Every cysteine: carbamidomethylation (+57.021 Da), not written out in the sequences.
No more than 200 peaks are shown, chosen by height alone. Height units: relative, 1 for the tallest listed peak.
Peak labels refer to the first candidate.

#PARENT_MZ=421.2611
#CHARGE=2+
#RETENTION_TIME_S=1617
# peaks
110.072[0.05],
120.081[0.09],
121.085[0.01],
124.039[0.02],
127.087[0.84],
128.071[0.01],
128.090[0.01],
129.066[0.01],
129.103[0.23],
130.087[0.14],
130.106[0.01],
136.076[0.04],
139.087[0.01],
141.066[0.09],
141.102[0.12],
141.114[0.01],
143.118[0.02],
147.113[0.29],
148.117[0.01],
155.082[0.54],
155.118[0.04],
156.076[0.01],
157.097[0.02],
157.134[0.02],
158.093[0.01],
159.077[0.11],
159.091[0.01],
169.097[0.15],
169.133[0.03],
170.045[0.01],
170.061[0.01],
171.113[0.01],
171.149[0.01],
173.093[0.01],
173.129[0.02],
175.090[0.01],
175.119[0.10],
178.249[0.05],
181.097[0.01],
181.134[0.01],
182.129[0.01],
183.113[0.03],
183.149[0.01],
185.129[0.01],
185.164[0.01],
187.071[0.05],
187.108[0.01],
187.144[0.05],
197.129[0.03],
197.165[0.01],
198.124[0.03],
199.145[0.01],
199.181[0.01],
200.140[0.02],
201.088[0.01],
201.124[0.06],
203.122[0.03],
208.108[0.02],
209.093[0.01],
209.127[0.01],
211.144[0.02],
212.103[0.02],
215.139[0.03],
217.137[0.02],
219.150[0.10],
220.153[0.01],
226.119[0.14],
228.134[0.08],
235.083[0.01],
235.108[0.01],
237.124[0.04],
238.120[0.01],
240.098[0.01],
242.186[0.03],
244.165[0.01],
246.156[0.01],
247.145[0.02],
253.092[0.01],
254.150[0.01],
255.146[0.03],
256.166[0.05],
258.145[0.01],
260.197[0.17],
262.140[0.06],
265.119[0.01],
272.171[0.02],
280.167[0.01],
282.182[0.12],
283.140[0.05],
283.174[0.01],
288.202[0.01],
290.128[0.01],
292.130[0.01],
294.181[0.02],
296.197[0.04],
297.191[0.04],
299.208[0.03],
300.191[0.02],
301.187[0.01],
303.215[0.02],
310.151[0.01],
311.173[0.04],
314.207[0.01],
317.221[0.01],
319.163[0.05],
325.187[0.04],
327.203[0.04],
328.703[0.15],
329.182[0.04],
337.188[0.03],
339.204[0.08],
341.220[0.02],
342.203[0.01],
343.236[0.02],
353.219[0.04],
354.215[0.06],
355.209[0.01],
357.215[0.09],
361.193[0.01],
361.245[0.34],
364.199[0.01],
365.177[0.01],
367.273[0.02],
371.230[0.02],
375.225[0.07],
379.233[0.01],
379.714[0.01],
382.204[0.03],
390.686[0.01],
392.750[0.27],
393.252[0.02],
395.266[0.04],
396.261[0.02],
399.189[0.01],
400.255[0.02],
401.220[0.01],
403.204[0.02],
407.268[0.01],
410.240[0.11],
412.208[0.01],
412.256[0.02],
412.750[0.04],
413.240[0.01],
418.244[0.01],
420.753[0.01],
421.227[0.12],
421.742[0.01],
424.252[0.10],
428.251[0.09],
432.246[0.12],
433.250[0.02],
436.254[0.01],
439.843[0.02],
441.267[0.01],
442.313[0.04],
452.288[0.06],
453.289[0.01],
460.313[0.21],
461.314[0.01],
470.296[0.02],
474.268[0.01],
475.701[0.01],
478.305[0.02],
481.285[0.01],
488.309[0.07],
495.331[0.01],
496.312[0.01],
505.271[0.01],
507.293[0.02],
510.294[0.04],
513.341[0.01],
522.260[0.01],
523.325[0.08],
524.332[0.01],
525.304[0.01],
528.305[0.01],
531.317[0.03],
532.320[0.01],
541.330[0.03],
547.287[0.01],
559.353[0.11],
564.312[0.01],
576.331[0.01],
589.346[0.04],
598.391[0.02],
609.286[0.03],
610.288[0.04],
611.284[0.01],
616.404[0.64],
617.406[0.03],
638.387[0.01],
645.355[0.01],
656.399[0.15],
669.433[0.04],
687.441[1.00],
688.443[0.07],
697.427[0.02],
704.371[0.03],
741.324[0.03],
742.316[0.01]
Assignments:
127.087	a2
128.090	a2+i
129.066	int. AG
129.103	y1-H2O
130.087	y1-NH3
130.106	y1-H2O+i
141.102	int. PA-CO
147.113	y1
148.117	y1+i
155.082	b2
157.097	int. GV
169.097	int. PA
171.149	int. VV-CO
173.129	int. VT-CO
183.113	int. VT-H2O
187.144	int. TL-CO
197.129	int. TL-H2O
198.124	a3
199.145	int. VV
201.124	int. VT
208.108	b3-H2O
215.139	int. TL
226.119	b3
228.134	int. AGV
242.186	y2-H2O
255.146	a4
256.166	int. GVV
260.197	y2
283.140	b4
296.197	int. VTL-H2O
300.191	y6-NH3^2
314.207	int. VTL
325.187	int. PAGV
327.203	int. AGVV
343.236	y3-H2O
357.215	int. GVVT
361.245	y3
364.199	b5-H2O
392.750	y8^2
393.252	y8^2+i
412.256	precursor-H2O^2
412.750	precursor-NH3^2
460.313	y4
461.314	y4+i
525.304	int. PAGVVT
564.312	b7-H2O
598.391	y6-H2O
616.404	y6
617.406	y6+i
669.433	y7-H2O
687.441	y7
688.443	y7+i
Best hit: GPAGVVTLK (confidence 99%)
PTMs: none | Precursor mass error: +0.9 ppm | Intensity explained: 59% | Backbone bonds with an ion: 8 of 8 | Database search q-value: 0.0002 | Organism: Moorella thermoacetica | Measured neutral mass: 840.508 Da | Cleavage: one end was not made by the enzyme

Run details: The biological material was derived from Moorella thermoacetica ATCC 39073. Sample conditions: strain: ATCC 39073. The proteins underwent trypsin digestion. For these measurements the instrument was Orbitrap Fusion Lumos and fragmentation was done by HCD.